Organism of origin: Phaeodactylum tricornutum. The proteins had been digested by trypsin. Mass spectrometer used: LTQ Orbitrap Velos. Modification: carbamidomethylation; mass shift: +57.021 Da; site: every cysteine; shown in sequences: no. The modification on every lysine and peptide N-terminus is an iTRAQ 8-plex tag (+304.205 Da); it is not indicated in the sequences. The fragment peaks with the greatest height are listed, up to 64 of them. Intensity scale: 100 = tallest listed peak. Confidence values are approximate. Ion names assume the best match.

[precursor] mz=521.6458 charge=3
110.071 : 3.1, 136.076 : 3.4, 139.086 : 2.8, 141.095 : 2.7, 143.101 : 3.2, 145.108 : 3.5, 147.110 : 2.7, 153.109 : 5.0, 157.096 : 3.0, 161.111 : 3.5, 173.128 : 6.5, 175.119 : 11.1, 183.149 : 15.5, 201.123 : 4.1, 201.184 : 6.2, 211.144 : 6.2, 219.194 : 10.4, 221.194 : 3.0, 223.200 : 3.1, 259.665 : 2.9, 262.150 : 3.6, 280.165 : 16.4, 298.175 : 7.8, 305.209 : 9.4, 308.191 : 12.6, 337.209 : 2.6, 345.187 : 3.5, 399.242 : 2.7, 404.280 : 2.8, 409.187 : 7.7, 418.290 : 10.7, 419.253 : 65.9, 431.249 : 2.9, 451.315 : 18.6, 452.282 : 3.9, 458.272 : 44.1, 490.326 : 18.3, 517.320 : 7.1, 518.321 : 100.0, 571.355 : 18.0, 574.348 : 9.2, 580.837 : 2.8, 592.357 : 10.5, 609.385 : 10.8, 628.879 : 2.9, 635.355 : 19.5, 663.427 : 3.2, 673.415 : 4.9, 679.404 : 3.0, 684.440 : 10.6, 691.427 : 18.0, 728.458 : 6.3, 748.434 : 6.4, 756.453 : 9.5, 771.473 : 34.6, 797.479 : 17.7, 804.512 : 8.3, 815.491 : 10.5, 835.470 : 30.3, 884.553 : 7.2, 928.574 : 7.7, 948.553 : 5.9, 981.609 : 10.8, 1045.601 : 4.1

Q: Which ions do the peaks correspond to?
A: [(175.119, "y1 +R"), (262.150, "y2 +S"), (409.187, "y3 +M[+15.9949]"), (635.355, "y5 +LI"), (748.434, "y6 +L"), (835.470, "y7 +S"), (948.553, "y8 +I"), (1045.601, "y9 +P"), (419.253, "b1 +N"), (518.321, "b2 +V"), (728.458, "b4 +PI"), (815.491, "b5 +S"), (928.574, "b6 +L"), (345.187, "y3-CH4SO"), (458.272, "y4-CH4SO"), (571.355, "y5-CH4SO"), (684.440, "y6-CH4SO"), (771.473, "y7-CH4SO"), (884.553, "y8-CH4SO"), (981.609, "y9-CH4SO"), (797.479, "b5-H2O"), (490.326, "a2"), (173.128, "int IS-CO"), (183.149, "int PI-CO"), (201.123, "int IS"), (211.144, "int PI"), (280.165, "int PIS-H2O"), (298.175, "int PIS"), (305.209, "intact tag")]

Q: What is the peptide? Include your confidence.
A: NVPISLLIM[+15.9949]SR
Estimated confidence: secure

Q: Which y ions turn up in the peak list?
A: y1, y2, y3, y5, y6, y7, y8 and y9.